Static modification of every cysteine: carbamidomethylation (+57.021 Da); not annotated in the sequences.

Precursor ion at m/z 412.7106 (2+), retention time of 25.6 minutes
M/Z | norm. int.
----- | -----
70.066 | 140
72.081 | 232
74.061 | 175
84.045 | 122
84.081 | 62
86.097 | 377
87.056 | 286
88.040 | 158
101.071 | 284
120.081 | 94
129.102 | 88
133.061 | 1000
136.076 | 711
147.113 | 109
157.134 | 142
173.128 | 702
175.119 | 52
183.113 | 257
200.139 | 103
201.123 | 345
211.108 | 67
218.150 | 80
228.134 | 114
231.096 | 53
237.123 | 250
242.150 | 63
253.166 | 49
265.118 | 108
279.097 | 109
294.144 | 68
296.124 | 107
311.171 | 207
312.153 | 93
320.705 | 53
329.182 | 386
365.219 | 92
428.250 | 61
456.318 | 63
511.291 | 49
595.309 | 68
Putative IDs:
1) SIQVTYN (secure, 98%)
Elemental formula: C36H57N9O13
Theoretical neutral mass: 823.4076 Da
Error: -1.1 ppm
Bonds covered: 5 of 6
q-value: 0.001
Neutral mass: 823.407 Da
Peptide ends: one end was not made by the enzyme
Residues the ladder does not order: S1-I2
Annotated peaks: 72.081 (Imm-V) | 74.061 (Imm-T) | 84.045 (Imm-Q-NH3) | 86.097 (Imm-L/I) | 87.056 (Imm-N) | 101.071 (Imm-Q) | 133.061 (y1) | 136.076 (Imm-Y) | 173.128 (a2) | 183.113 (b2-H2O) | 200.139 (internal QV-CO) | 201.123 (b2) | 228.134 (internal QV) | 237.123 (internal TY-CO) | 242.150 (internal IQ) | 265.118 (internal TY) | 279.097 (y2-NH3) | 296.124 (y2) | 311.171 (b3-H2O) | 312.153 (b3-NH3) | 329.182 (b3) | 428.250 (b4) | 511.291 (b5-H2O)

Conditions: Sample: Ursus arctos arctos. Conditions of this sample: material: blood plasma (EDTA); extract: 50K MWCO filter permeate. The protease here was trypsin. Fragmentation: HCD; instrument: Q Exactive HF.